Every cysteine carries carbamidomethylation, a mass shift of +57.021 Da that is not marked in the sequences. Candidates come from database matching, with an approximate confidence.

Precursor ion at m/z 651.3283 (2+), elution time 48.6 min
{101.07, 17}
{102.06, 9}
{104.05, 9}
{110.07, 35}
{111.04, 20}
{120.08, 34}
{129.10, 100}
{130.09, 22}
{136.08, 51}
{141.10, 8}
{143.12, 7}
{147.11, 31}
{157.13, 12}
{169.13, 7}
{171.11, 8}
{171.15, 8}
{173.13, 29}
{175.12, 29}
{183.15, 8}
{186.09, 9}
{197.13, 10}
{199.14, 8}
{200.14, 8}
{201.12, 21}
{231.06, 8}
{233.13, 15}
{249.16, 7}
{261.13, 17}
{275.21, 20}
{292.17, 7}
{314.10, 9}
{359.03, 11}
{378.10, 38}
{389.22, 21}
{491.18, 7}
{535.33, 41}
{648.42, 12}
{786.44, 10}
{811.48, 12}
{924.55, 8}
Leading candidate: DDM[Oxidation]LYLPYKK (0.99)
Modifications: oxidation on M3 | Chemical formula: C60H92N12O18S | Monoisotopic mass: 1300.6373 Da | Cleavages seen: 7 of 9 | From protein: Hypothetical (Triheme) protein (KsCSTR_28140, Q1Q0T9) | Species: Kuenenia stuttgartiensis | Precursor neutral mass: 1300.642 Da | Order not fixed by the main ion series: P7-Y8
Fragment annotation: 104.05 (imm. M), 129.10 (y1-18), 130.09 (y1-17), 136.08 (imm. Y), 147.11 (y1), 231.06 (b2), 275.21 (y2), 314.10 (b3-64), 378.10 (b3), 389.22 (int PYK), 491.18 (b4), 535.33 (y4), 648.42 (y5)

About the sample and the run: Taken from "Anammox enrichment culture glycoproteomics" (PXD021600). The study covers Candidatus Kuenenia stuttgartensis and Candidatus Brocadia sapporoensis. The study characterises the surface-layer protein glycosylation of anammox bacteria, mainly Ca. Kuenenia stuttgartiensis, using a new untargeted glycoproteomics approach that bins glycan masses from high-resolution shotgun proteomics data. Enrichment culture biomass and a gel-isolated putative surface-layer protein of Ca. Brocadia sapporoensis were analysed. Conditions of this sample: material: enrichment culture biomass. Digestion protease: trypsin. The spectra come from Q Exactive, and fragmentation was by HCD.